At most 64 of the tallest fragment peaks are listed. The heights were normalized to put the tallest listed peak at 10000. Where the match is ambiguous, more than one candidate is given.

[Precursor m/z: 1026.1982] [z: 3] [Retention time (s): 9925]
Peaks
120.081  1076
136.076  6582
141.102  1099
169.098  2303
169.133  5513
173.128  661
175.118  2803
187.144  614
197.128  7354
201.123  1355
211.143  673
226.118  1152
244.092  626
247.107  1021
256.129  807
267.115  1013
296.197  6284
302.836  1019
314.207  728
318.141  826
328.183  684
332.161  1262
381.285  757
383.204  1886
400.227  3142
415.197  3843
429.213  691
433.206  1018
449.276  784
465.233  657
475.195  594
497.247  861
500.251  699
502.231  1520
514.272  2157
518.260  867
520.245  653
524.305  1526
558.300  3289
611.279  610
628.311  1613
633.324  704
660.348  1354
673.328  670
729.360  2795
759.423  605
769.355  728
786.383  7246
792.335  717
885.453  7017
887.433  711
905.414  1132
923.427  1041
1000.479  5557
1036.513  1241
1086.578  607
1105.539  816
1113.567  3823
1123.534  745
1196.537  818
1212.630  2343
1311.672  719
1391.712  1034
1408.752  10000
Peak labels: Imm-Y at 136.076; int(PA-28) at 141.102; int(PA) at 169.098; int(PV-28) at 169.133; a_2 at 173.128; y_1 at 175.118; int(PV) at 197.128; b_2 at 201.123; int(LP) at 211.143; int(PQ) at 226.118; int(SPA) at 256.129; b_3-18 at 296.197; b_3 at 314.207; int(VLD) at 328.183; int(PAY) at 332.161; y_3-17 at 383.204; y_3 at 400.227; int(PAYT) at 433.206; int(SLYT) at 465.233; y_4-17 at 497.247; y_4 at 514.272; int(PVVLD) at 524.305; y_5 at 628.311; y_6 at 729.360; y_7-17 at 769.355; y_7 at 786.383; y_8 at 885.453; b_9-18 at 905.414; b_9 at 923.427; y_9 at 1000.479; b_10 at 1036.513; b_11-18 at 1105.539; y_10 at 1113.567; b_11 at 1123.534; y_11 at 1212.630; y_13 at 1408.752
First choice: LSLYTAC[Carbamidomethyl]GGISPAYTLPVVLDVGTNNPQR
How sure: 99%
PTMs: carbamidomethylation on C7
Chemical formula: C136H218N36O43S
Calculated mass: 3075.5699 Da
Explained intensity: 77%
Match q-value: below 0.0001
Precursor neutral mass: 3075.573 Da
Order taken from the database: L1-S2, Y4-G9, P12-L16, P17-V18, P27-Q28

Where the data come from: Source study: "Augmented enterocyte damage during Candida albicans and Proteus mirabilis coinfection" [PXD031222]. Organisms in this study: Candida albicans and Proteus mirabilis HI4320. Experimental condition: strain: HI4320; medium: KBM cell culture medium; treatment: none (unconditioned medium); time: 5 h. Cleaved with trypsin. For these measurements the instrument was Q Exactive HF.